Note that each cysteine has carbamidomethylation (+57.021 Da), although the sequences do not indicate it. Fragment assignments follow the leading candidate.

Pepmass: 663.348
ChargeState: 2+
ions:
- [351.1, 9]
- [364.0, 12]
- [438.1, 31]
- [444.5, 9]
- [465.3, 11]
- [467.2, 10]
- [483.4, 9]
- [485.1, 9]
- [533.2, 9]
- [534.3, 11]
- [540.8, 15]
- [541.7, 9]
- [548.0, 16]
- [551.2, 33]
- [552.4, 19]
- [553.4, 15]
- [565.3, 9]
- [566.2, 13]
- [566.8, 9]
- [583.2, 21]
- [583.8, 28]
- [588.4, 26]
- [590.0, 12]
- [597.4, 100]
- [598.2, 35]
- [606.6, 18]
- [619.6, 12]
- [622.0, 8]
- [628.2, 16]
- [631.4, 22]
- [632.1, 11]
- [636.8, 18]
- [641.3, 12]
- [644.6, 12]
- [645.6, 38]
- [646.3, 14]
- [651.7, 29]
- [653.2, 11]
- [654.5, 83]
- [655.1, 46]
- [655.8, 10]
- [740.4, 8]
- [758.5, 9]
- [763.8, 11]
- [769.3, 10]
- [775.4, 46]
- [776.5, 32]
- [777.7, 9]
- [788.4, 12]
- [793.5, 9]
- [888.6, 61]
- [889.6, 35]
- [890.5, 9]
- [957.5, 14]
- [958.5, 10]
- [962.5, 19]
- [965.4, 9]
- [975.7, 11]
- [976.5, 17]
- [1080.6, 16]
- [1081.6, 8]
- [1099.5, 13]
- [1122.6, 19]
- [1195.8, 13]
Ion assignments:
y3: 351.1
y4: 438.1
y5: 551.2
y10: 962.5
y11: 1099.5
b4: 465.3
b8: 775.4
b9: 888.6
b11: 1122.6
b12 2+: 597.4
y5-H2O: 533.2
b10-H2O: 957.5
precursor-H2O 2+: 654.5
precursor-NH3 2+: 655.1
b9 iso1: 889.6
b10-H2O iso1: 958.5
Proposed peptide: LIHTGPGVLSM[+15.9949]AN
Estimated confidence: very strong
Chemical formula: C57H96N16O18S
Bonds covered: 8 of 12
Taxon: Ceratopteris richardii
Observed mass: 1324.681 Da
Peptide ends: one end was not made by the enzyme
Order taken from the database: G5-V8

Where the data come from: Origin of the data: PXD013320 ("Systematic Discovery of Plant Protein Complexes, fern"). Biological source: Ceratopteris richardii. Sample details: run type: fraction series; material: frond extract; extract: native extract, size exclusion chromatography. Proteolysis: trypsin. Spectra were acquired on Orbitrap Fusion. MS2 resolution: low (0.5 m/z tolerance).